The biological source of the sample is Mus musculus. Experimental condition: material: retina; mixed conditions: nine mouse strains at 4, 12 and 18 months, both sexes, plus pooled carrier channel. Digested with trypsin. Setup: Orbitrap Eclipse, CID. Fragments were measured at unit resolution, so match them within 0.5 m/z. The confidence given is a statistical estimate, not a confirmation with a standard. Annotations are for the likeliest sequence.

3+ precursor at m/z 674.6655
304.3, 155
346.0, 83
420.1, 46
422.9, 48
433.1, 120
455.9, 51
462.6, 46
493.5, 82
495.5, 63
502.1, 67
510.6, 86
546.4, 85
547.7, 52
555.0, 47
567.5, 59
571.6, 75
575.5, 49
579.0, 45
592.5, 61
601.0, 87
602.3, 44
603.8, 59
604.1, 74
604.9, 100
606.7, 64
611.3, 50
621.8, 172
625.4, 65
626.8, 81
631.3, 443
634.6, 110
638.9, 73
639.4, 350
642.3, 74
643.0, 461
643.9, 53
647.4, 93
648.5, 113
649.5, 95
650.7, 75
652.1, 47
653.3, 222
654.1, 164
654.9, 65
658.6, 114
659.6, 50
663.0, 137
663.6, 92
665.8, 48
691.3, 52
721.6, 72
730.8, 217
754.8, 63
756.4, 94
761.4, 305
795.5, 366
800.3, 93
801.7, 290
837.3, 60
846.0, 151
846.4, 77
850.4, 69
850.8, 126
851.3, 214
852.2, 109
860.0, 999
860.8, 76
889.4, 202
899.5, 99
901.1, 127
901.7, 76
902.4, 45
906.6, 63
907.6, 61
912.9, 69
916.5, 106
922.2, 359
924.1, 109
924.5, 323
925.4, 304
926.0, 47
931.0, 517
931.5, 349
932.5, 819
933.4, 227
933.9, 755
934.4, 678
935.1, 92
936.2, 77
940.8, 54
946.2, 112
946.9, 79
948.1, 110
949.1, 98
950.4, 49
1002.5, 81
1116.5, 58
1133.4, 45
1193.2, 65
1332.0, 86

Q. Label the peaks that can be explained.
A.
m/z 304.3: y2
m/z 433.1: y3
m/z 567.5: b7²⁺
m/z 631.3: b8²⁺
m/z 691.3: b3
m/z 730.8: b10²⁺
m/z 761.4: y6
m/z 795.5: b11²⁺
m/z 860.0: b12²⁺
m/z 889.4: y7
m/z 906.6: b5
m/z 924.5: b13²⁺
m/z 1002.5: y8 or b6-H2O

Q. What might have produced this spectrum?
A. (tmtpro)-DRDSQNLQAQEEER - near certain, 99%

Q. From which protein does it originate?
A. Smad nuclear-interacting protein 1 (Snip1, Q8BIZ6), residues 156 to 169.

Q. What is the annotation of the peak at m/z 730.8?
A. Identity of m/z 730.8: b10²⁺ - the first 10 residues (DRDSQNLQAQ), charge 2+.